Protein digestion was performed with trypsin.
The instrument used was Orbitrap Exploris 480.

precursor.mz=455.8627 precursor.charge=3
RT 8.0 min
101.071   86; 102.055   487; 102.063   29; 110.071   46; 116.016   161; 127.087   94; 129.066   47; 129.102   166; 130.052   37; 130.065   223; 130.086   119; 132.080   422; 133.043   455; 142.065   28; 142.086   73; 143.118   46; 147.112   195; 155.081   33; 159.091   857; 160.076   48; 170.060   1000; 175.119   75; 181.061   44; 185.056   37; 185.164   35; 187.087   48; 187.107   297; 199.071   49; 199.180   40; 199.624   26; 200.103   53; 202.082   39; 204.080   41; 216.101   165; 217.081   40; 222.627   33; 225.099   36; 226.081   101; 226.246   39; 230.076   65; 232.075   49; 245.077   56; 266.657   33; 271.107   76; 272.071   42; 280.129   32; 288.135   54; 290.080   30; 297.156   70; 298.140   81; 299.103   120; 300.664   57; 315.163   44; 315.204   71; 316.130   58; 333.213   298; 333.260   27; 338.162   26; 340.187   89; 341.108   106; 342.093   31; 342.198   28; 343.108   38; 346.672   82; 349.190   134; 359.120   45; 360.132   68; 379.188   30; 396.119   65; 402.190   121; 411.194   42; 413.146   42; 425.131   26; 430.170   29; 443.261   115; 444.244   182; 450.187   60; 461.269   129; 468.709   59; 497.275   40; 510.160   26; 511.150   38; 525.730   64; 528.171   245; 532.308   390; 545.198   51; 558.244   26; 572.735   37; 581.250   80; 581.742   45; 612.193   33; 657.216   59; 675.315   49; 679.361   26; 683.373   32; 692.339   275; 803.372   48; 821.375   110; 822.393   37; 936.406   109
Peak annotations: 147.112 y1, 333.213 y2, 461.269 y3, 532.308 y4, 266.657 y4++, 692.339 y5, 346.672 y5++, 821.375 y6, 411.194 y6++, 936.406 y7, 468.709 y7++, 525.730 y8++, 316.130 b2, 430.170 b3, 545.198 b4, 129.102 y1-H2O, 130.086 y1-NH3, 315.204 y2-H2O, 443.261 y3-H2O, 444.244 y3-NH3, 222.627 y3-NH3++, 675.315 y5-NH3, 338.162 y5-NH3++, 803.372 y6-H2O, 402.190 y6-H2O++, 581.250 y9-H2O++, 581.742 y9-NH3++, 413.146 b3-NH3, 528.171 b4-NH3, 657.216 b5-NH3, 288.135 a2, 450.187 parent-NH3+++, 341.108 internal END-H2O, 359.120 internal END, 360.132 internal C(+57.02)AQ, 101.071 imm. Q, 102.055 imm. E, 133.043 imm. C(cam), 159.091 imm. W
Possible peptides:
  WENDEC(+57.02)AQK(+58.01)K | 0.75